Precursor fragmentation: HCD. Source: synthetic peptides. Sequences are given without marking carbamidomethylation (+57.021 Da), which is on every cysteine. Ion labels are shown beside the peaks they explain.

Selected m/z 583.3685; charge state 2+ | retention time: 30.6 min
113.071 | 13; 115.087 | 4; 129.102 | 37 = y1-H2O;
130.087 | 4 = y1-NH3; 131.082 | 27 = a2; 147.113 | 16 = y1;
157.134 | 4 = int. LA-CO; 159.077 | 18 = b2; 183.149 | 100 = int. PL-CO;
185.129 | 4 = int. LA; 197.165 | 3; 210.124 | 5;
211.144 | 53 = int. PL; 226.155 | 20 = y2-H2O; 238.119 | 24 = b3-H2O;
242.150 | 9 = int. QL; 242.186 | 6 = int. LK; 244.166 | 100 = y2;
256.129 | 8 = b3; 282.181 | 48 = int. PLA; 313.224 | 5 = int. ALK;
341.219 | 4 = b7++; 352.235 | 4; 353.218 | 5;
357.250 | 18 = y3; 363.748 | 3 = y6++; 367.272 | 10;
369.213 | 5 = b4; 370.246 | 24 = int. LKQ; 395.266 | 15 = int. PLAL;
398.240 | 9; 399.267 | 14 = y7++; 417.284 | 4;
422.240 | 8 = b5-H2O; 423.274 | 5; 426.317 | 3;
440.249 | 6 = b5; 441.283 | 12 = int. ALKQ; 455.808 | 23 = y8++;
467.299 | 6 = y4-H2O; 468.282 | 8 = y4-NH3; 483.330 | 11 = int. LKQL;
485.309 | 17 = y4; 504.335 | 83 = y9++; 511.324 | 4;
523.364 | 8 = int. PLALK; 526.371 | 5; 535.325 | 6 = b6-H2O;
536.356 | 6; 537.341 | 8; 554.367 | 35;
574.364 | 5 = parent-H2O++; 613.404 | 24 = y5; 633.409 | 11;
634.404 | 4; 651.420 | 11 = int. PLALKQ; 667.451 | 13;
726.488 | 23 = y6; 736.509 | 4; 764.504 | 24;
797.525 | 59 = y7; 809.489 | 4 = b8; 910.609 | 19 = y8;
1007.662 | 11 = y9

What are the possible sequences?
GTPLALKQLPK
Probability: 99%